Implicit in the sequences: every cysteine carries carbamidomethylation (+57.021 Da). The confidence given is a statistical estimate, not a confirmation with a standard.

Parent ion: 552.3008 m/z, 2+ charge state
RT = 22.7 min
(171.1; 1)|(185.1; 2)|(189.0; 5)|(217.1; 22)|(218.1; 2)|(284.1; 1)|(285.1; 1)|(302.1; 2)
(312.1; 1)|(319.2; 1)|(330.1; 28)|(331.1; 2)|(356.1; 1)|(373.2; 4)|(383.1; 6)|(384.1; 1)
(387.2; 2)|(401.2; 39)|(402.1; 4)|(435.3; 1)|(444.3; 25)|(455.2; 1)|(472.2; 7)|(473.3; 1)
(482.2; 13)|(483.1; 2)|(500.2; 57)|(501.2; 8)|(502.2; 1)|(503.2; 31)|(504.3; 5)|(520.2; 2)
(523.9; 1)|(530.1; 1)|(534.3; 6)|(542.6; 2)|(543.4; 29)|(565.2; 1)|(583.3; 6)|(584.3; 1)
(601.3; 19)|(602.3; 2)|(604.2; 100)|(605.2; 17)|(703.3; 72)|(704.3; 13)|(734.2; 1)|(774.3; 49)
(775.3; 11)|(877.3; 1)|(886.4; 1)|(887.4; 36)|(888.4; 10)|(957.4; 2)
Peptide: SELAVTPSTAK
Confidence in the match: secure
Molecular formula: C47H82N12O18 | Calculated monoisotopic mass: 1102.5870 Da | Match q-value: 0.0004 | Observed mass: 1102.587 Da | Stretches of unproven order: S1-E2, P7-S8
Fragment matches: 319.2 [y3+] | 503.2 [y5+] | 604.2 [y6+] | 703.3 [y7+] | 774.3 [y8+] | 887.4 [y9+] | 444.3 [y9++] | 217.1 [b2+] | 330.1 [b3+] | 401.2 [b4+] | 500.2 [b5+] | 601.3 [b6+] | 886.4 [b9+] | 957.4 [b10+] | 383.1 [b4-H2O+] | 482.2 [b5-H2O+] | 583.3 [b6-H2O+] | 189.0 [a2+] | 373.2 [a4+] | 472.2 [a5+] | 543.4 [parent-H2O++] | 384.1 [b4-H2O+ isotope] | 402.1 [b4+ isotope] | 483.1 [b5-H2O+ isotope] | 501.2 [b5+ isotope] | 504.3 [y5+ isotope] | 584.3 [b6-H2O+ isotope] | 602.3 [b6+ isotope] | 605.2 [y6+ isotope] | 704.3 [y7+ isotope] | 775.3 [y8+ isotope] | 888.4 [y9+ isotope]

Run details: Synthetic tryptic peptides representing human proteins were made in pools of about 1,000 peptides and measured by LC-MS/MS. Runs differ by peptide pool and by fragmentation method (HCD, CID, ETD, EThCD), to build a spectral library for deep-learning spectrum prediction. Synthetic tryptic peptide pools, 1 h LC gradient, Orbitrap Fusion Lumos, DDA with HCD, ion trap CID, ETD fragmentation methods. Recorded for this sample: run type: standard; material: synthetic tryptic peptide pool. Fragmentation | CID. The fragment scans are low resolution (about ±0.5 m/z). These are synthetic peptides, not a digest.